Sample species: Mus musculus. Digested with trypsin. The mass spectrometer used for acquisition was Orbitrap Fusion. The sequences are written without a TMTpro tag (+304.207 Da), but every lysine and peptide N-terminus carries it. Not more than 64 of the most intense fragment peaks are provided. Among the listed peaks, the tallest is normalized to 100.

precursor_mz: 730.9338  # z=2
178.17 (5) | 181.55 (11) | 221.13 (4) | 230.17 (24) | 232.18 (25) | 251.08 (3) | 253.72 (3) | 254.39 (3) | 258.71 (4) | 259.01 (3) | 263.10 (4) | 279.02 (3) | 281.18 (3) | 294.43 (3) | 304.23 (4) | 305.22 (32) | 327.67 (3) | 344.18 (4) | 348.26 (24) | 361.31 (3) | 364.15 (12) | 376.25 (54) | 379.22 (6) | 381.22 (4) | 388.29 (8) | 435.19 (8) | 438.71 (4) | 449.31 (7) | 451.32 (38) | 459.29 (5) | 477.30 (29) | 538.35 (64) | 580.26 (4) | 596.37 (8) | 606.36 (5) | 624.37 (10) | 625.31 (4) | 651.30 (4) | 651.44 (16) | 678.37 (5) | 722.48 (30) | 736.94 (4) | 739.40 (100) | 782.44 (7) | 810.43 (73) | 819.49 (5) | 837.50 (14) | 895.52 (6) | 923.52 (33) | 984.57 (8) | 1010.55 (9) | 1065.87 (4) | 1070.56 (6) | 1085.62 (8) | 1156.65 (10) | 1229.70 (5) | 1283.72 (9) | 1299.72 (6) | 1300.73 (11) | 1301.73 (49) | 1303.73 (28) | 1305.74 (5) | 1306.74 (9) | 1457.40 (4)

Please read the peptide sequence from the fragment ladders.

The neutral mass of the precursor (m/z 730.9338, 2+) is 1459.853 Da.

y series, reading in from the C-terminus, initial value water plus a proton (19.018):
y1 451.32: +432.30 = K(+304.21)
y2 538.35: +87.03 = S
y3 651.44: +113.09 = L/I
y4 722.48: +71.04 = A
y5 837.50: +115.02 = D
y6 984.57: +147.07 = F
y7 1085.62: +101.05 = T
Gap between the last y ion and the whole peptide (MH+): 375.24 = A with the terminal +304.21

The b series goes from the N-terminus, and its starting value is a proton (1.007):
b1 376.25: +375.24 = A with the terminal +304.21
b2 477.30: +101.05 = T
b3 624.37: +147.07 = F
b4 739.40: +115.03 = D
b5 810.43: +71.03 = A
b6 923.52: +113.09 = L/I
b7 1010.55: +87.03 = S
The gap from the last b ion to the whole peptide (MH+, less water) is 432.30, which corresponds to K(+304.21)

The matched peptide is ATFDAISK, calculated mass 1459.853 Da. Note that the steps do not separate L from I.

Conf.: 0.99
Peak assignments:
m/z 263.10: int FD
m/z 305.22: tag ion
m/z 348.26: a1
m/z 364.15: int TFD
m/z 376.25: b1
m/z 435.19: int TFDA
m/z 449.31: a2
m/z 451.32: y1
m/z 459.29: b2-18
m/z 477.30: b2
m/z 538.35: y2
m/z 596.37: a3
m/z 606.36: b3-18
m/z 624.37: b3
m/z 651.44: y3
m/z 722.48: y4
m/z 739.40: b4
m/z 782.44: a5
m/z 810.43: b5
m/z 819.49: y5-18
m/z 837.50: y5
m/z 895.52: a6
m/z 923.52: b6
m/z 984.57: y6
m/z 1010.55: b7
m/z 1085.62: y7